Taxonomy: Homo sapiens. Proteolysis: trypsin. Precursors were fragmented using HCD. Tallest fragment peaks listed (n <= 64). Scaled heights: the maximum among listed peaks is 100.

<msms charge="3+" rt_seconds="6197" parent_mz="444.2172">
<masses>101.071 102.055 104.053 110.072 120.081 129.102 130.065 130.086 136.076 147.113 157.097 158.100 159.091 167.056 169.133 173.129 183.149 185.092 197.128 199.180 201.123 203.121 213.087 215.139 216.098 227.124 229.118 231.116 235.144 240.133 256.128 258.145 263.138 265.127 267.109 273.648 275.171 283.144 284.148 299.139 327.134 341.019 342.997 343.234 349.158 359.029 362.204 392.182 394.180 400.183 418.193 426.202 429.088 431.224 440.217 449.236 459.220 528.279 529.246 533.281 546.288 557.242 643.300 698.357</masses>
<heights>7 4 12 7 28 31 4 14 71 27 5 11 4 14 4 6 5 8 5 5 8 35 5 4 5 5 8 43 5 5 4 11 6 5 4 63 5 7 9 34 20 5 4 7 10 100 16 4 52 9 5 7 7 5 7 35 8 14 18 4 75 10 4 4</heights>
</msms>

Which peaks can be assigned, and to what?
546.288 = y5, 136.076 = imm Y, 273.648 = y5²⁺, 394.180 = b3, 231.116 = b2, 203.121 = a2, 449.236 = y4, 299.139 = YY-CO internal, 129.102 = y1-H2O, 147.113 = y1, 327.134 = YY internal, 529.246 = a4, 362.204 = y3, 130.086 = y1-NH3, 528.279 = y5-H2O, 104.053 = imm M, 258.145 = y2-NH3, 557.242 = b4, 400.183 = PSSQ internal, 185.092 = PS internal, 229.118 = LD internal, 201.123 = LD-CO internal, 440.217 = YYL internal, 101.071 = imm Q, 426.202 = VYY internal, 263.138 = VY internal, 275.171 = y2, 157.097 = PS-CO internal, 216.098 = SQ internal, 235.144 = VY-CO internal, 431.224 = y4-H2O, 213.087 = DP internal, 392.182 = YLD internal, 643.300 = y6-H2O

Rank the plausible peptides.
MVYYLDPSSQK (99%)